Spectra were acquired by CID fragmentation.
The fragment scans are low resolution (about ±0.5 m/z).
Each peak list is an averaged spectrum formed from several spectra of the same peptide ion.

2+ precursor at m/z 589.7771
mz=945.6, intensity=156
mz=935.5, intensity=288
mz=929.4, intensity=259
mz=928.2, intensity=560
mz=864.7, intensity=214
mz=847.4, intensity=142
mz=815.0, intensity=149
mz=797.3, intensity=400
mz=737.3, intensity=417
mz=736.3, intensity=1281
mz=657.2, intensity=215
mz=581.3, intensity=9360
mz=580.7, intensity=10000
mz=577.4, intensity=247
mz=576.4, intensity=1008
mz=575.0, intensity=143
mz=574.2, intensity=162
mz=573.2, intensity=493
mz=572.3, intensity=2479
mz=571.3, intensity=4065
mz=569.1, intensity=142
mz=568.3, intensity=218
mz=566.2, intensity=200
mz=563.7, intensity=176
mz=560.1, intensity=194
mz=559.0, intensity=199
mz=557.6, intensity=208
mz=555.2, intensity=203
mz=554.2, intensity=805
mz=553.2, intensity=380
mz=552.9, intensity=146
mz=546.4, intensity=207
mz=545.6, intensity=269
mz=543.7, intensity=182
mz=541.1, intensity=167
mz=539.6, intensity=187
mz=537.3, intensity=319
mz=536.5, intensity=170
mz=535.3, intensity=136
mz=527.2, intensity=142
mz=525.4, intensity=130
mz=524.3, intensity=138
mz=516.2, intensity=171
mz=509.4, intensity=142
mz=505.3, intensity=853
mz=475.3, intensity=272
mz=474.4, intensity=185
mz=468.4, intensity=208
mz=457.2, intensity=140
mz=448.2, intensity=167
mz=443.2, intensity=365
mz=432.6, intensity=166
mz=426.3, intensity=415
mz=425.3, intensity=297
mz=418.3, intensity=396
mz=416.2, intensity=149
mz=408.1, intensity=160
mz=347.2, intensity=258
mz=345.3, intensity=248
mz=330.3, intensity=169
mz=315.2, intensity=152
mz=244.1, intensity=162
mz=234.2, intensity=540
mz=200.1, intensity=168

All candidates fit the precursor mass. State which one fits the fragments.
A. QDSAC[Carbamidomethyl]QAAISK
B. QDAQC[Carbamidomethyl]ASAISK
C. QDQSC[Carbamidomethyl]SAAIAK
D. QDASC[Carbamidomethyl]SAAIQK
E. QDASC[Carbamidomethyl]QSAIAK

The answer is B. Matched b and y ions by option: 8 for A, 15 for B, 5 for C, 7 for D and 7 for E.

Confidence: 0.99
What each peak is:
580.7 → parent-H2O(2+)
736.3 → y7
576.4 → y6
505.3 → y5
234.2 → y2
737.3 → y7+i
426.3 → b4-NH3
418.3 → y4
443.2 → b4
425.3 → b4-H2O
935.5 → y9
347.2 → y3
577.4 → y6+i
657.2 → b6-NH3
468.4 → y9(2+)